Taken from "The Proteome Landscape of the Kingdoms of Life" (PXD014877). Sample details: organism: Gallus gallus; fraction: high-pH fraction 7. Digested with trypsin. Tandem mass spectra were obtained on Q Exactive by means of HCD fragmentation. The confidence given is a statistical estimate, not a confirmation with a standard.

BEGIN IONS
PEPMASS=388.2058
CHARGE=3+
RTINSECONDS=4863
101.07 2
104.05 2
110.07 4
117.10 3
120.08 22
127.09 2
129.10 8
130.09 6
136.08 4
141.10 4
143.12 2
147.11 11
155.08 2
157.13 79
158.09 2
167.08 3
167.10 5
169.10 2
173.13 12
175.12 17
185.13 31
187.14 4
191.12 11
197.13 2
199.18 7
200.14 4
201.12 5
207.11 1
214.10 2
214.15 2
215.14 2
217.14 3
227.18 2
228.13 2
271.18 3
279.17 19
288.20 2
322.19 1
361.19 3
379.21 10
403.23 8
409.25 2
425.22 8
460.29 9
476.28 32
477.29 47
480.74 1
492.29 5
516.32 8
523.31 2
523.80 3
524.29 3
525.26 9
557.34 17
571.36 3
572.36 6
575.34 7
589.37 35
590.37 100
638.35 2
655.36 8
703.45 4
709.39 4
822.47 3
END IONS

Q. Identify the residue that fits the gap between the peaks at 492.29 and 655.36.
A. Spacing 163.07 -> tyrosine (Y), residue mass 163.06.

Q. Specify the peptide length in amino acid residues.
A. Length: 9 residues.

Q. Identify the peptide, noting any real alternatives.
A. LAEH[+57.0215]YGIFR (0.90)

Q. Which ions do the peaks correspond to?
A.
Imm-H: 110.07
Imm-F: 120.08
Imm-Y: 136.08
a2: 157.13
y1-NH3: 158.09
y1: 175.12
b2: 185.13
y2: 322.19
y6^2+: 425.22
y7-H2O^2+: 480.74
y4: 492.29
y8^2+: 525.26
y5: 655.36

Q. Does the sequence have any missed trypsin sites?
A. No missed sites.

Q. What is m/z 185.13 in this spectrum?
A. Assignment for m/z 185.13: b2, i.e. the first 2 residues (LA), charge 1+.

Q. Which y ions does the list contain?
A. y1, y2, y4, y5, y6 and y8.